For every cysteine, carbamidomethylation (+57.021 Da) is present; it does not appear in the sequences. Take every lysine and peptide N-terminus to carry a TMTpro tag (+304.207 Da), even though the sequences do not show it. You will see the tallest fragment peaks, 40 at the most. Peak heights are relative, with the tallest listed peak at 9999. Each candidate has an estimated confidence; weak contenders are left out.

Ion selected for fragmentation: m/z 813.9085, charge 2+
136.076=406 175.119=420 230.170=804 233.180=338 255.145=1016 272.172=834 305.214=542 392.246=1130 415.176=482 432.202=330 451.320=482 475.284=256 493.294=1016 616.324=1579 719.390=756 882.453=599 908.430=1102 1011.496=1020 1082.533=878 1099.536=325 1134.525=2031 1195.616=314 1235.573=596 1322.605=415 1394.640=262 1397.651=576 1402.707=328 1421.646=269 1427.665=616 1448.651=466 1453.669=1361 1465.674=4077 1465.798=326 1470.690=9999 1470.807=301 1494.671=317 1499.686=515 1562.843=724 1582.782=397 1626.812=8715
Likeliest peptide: STPEYEALCPR
Confidence in the match: secure, 99%
Elemental formula: C64[13C]7H112N16[15N]2O23S; Calculated mass: 1625.8044 Da; Mass error: -1.2 ppm; Protein: Fibrillin-1 (LOC103048648, A0A9F2WEZ4); Residues: 429-439; Taxon: Python bivittatus; Measured neutral mass: 1625.802 Da; Order taken from the database: P3-E4
Annotated peaks: Y immonium (136.08), y1 (175.12), y2-17 (255.15), y2 (272.17), cleaved tag (305.21), b1 (392.25), y3-17 (415.18), y3 (432.20), b2-18 (475.28), b2 (493.29), y5 (616.32), b4 (719.39), b5 (882.45), y7 (908.43), b6 (1011.50), b7 (1082.53), y9 (1134.53), b8 (1195.62), y10 (1235.57), p (1626.81)

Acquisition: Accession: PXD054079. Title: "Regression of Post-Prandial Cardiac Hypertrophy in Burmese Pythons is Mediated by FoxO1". The biological source of the sample is Python bivittatus. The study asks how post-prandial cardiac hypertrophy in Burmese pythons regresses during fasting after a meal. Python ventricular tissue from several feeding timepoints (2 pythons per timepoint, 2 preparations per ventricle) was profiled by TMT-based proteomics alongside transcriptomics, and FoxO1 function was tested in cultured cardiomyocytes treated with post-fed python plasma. Experimental condition: material: heart ventricle tissue; mixed: pooled feeding timepoints (TMT multiplex). Digestion was done with trypsin. Data acquired on Q Exactive HF-X. Fragment peaks have been charge-reduced to 1+ wherever their charge could be determined.